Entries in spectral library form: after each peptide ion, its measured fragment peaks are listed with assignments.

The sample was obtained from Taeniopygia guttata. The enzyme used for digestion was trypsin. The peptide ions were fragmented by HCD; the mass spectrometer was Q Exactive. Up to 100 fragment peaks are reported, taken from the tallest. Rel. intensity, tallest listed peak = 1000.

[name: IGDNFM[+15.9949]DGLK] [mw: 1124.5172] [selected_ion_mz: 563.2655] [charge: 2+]
     Ion m/z       height        label
--------------------------------------
      83.073           15
      84.045           27
      84.081           57 immonium K-NH3
      86.097         1000 immonium L/I
      87.056           19   immonium N
      88.040           23   immonium D
     100.076           17
     102.055           21
     110.072           17
     120.081           39   immonium F
     129.102           54       y1-H2O
     130.086           50       y1-NH3
     136.076           29
     143.118           39           a2
     147.113           93           y1
     171.113           66           b2
     173.092           19
     183.077           15
     183.113           15
     201.087           15
     214.155           14
     246.182           24
     249.160           15
     286.141           15           b3
     317.218           65           y3
     355.163           16     y6-NH3++
     432.245           32           y4
     579.284           30           y5
     662.351           18     y6-CH4SO
     726.351           24           y6
     776.399           21
     840.391           29           y7
     891.432           25
     948.439           92     y9-CH4SO
     955.422           23           y8
    1012.438          105           y9
Confidence: 0.99

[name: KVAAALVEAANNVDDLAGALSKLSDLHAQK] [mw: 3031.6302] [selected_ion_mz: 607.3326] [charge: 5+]
     Ion m/z       height        label
--------------------------------------
     211.143          115       b2-NH3
     212.066           50
     213.159           56
     214.119          181      int AAA
     215.101           33
     215.139          271
     216.134           58
     218.148           27
     221.127           40
     227.175          170
     228.134           32
     229.092          226
     229.118          155
     231.059           49
     239.139           46
     240.135           30
     242.149          124      int VAA
     243.132           42
     249.124           36
     256.165           29      int AAL
     257.149          431
     258.147           44       y2-NH3
     267.133          116
     268.164           46
     274.119           42
     275.170           59           y2
     279.169           34
     283.104           50
     285.112           48
     285.144         1000
     298.176           39
     299.209           35           b3
     300.126           45      int ANN
     311.134           34
     313.186          105     int VAAA
     327.202          145     int AAAL
     328.160           51      int NNV
     329.217           30      int LSK
     330.128           34      int VDD
     333.176          119
     337.149           56
     344.143          121      int DDL
     346.207          127           y3
     370.240          115           b4
     380.218           40
     398.229          455
     398.281           55
     404.225           46
     413.288           29           a5
     426.269          174
     441.284          247           b5
     446.261          101
     483.188           29
     483.266          101           y4
     500.204           27
     526.367          134           a6
     536.242           30
     540.222           39
     543.239           38
     554.365          883           b6
     582.251           30
     589.372           88
     590.301           44
     596.345          152           y5
     646.378           54
     653.435          398           b7
     670.396           29
     684.378          123        y13++
     687.349          108
     703.399          837
     708.418          276
     709.412          105
     711.374           36           y6
     716.401           35
     719.901          158        y14++
     734.427           42
     776.943           27
     782.479          361           b8
     783.470          116
     798.406          228           y7
     816.483          647
     844.420           33
     853.517          197           b9
     891.469          175        y17++
     911.490          271           y8
     925.538           34
     929.567          680
     946.549           40
     984.501           32
    1039.575           48           y9
    1040.599           47
    1058.601          131
    1093.590           55
    1126.616          148          y10
    1136.050           33
    1239.698           30          y11
    1310.780           37
    1367.752           42          y13
    1883.028           26
    2777.760           36
Confidence: 0.99